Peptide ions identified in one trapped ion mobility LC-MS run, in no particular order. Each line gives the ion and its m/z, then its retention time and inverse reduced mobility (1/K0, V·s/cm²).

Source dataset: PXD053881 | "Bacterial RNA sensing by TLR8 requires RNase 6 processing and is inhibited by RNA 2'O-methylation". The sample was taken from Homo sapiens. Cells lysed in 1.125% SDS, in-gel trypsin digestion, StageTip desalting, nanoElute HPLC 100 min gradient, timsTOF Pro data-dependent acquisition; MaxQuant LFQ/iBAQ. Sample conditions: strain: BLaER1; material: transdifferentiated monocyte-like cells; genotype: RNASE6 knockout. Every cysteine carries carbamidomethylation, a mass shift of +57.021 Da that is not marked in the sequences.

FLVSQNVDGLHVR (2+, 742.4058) RT 50.0 min; 1/K0 = 1.056
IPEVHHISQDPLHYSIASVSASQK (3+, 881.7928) RT 52.1 min; 1/K0 = 1.008
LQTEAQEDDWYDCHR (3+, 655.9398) RT 33.2 min; 1/K0 = 0.851
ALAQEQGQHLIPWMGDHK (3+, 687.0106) RT 53.0 min; 1/K0 = 0.928
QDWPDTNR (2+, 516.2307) RT 16.7 min; 1/K0 = 0.837
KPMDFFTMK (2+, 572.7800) RT 51.4 min; 1/K0 = 0.878
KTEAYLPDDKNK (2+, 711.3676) RT 7.9 min; 1/K0 = 0.987
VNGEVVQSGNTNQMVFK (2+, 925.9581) RT 42.3 min; 1/K0 = 1.100
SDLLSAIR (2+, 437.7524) RT 50.6 min; 1/K0 = 0.796
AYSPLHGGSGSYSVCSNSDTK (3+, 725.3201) RT 26.6 min; 1/K0 = 0.871
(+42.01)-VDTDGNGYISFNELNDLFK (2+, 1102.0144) RT 92.3 min; 1/K0 = 1.207
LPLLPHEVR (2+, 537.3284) RT 37.8 min; 1/K0 = 0.876
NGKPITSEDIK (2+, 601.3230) RT 8.7 min; 1/K0 = 0.910
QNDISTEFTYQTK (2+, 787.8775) RT 42.5 min; 1/K0 = 1.016
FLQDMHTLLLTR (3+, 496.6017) RT 68.9 min; 1/K0 = 0.763
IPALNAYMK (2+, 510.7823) RT 50.8 min; 1/K0 = 0.844
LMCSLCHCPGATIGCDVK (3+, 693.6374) RT 41.3 min; 1/K0 = 0.856
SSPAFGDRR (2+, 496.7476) RT 6.9 min; 1/K0 = 0.830
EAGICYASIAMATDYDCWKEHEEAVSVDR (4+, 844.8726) RT 76.9 min; 1/K0 = 1.004
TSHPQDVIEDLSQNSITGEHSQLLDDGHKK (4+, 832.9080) RT 61.4 min; 1/K0 = 0.978
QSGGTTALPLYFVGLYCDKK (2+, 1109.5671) RT 81.5 min; 1/K0 = 1.304
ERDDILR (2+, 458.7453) RT 9.7 min; 1/K0 = 0.791
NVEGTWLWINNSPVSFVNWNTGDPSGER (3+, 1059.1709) RT 91.3 min; 1/K0 = 1.037
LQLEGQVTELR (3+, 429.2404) RT 14.8 min; 1/K0 = 0.784
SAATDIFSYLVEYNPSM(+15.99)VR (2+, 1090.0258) RT 90.4 min; 1/K0 = 1.220
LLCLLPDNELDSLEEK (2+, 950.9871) RT 83.3 min; 1/K0 = 1.137
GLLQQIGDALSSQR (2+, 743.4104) RT 81.7 min; 1/K0 = 0.994
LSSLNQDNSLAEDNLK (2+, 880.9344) RT 42.4 min; 1/K0 = 1.087
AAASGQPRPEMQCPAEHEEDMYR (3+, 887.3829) RT 27.7 min; 1/K0 = 0.949
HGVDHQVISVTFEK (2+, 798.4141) RT 32.7 min; 1/K0 = 1.049
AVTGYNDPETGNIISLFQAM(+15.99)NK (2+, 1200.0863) RT 82.3 min; 1/K0 = 1.239
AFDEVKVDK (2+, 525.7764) RT 16.6 min; 1/K0 = 0.838
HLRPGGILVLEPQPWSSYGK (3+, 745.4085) RT 68.3 min; 1/K0 = 0.907
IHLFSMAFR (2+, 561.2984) RT 64.3 min; 1/K0 = 0.863
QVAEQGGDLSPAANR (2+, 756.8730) RT 17.0 min; 1/K0 = 0.974
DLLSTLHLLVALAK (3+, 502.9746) RT 95.2 min; 1/K0 = 0.786
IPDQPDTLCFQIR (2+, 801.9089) RT 67.0 min; 1/K0 = 1.011
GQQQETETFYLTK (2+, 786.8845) RT 39.5 min; 1/K0 = 1.021
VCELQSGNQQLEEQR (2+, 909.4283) RT 24.7 min; 1/K0 = 1.074
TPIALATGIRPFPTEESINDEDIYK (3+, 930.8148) RT 76.9 min; 1/K0 = 1.007
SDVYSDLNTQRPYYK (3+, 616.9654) RT 39.3 min; 1/K0 = 0.841
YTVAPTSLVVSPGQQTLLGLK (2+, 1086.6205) RT 81.6 min; 1/K0 = 1.247
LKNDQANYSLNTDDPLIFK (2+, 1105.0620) RT 65.5 min; 1/K0 = 1.213
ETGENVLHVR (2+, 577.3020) RT 17.3 min; 1/K0 = 0.914
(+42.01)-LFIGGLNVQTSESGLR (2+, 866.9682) RT 86.1 min; 1/K0 = 1.076
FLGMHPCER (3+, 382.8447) RT 22.1 min; 1/K0 = 0.746
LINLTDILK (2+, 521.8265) RT 81.8 min; 1/K0 = 0.864
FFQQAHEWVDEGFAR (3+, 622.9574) RT 65.3 min; 1/K0 = 0.836
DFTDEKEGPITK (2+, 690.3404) RT 22.5 min; 1/K0 = 0.954
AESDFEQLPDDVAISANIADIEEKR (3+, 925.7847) RT 81.0 min; 1/K0 = 1.094
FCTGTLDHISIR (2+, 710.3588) RT 48.5 min; 1/K0 = 1.007
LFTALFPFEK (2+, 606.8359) RT 84.8 min; 1/K0 = 0.912
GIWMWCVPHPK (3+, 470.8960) RT 68.0 min; 1/K0 = 0.727
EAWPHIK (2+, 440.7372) RT 21.7 min; 1/K0 = 0.771
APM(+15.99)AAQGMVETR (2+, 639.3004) RT 16.2 min; 1/K0 = 0.921
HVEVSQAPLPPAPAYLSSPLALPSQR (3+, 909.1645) RT 76.7 min; 1/K0 = 0.958
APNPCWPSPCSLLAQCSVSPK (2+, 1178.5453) RT 77.4 min; 1/K0 = 1.263
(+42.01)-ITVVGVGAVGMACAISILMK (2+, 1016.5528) RT 95.5 min; 1/K0 = 1.338